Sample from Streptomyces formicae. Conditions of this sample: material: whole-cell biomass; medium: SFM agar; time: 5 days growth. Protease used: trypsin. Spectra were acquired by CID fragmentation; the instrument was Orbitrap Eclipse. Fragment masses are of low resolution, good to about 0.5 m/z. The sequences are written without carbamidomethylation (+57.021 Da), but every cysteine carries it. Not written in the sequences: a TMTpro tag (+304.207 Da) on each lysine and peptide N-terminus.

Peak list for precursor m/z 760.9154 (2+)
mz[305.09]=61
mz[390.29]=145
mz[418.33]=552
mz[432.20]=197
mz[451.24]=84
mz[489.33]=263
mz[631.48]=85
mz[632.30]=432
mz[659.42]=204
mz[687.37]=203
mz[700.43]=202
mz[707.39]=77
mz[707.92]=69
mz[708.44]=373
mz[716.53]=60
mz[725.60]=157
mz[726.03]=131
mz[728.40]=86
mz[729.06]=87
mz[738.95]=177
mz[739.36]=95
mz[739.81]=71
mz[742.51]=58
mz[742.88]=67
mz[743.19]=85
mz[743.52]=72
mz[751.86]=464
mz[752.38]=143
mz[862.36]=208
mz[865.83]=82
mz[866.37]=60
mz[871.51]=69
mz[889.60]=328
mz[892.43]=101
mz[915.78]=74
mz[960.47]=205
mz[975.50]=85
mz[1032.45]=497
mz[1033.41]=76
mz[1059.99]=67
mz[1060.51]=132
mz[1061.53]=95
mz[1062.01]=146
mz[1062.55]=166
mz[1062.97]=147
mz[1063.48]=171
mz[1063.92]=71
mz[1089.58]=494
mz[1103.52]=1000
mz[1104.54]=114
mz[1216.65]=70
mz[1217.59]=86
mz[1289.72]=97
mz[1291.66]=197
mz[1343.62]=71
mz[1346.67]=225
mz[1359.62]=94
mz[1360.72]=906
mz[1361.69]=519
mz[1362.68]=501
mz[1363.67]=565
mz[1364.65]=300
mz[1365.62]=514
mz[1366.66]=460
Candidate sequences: {"LAGLTEAEQER": "very strong, 99%"}
PTMs: only the fixed ones | Molecular formula: C58[13C]7H110N16[15N]2O23 | Theoretical neutral mass: 1519.8167 Da | Precursor mass error: -0.3 ppm | Explained intensity: 42% | Backbone bonds with an ion: 9 of 10 | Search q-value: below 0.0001 | Protein match: Malonyl CoA-acyl carrier protein transacylase (KY5_7338, A0A291QLG2) | Position in protein: 3399-3409 | Neutral mass: 1519.816 Da
Identified fragments:
mz,ion
1103.52,y(10)
418.33,b(1)
1032.45,y(9)
1089.58,b(8)
751.86,precursor-H2O++
632.30,y(5)
889.60,b(6)
489.33,b(2)
1346.67,b(10)
862.36,y(7)
960.47,b(7)
659.42,b(4)
432.20,y(3)
390.29,a(1)
1104.54,y(10) iso1
1217.59,b(9)
631.48,a(4)
975.50,y(8)
1033.41,y(9) iso1
871.51,b(6)-H2O
742.51,b(5)-H2O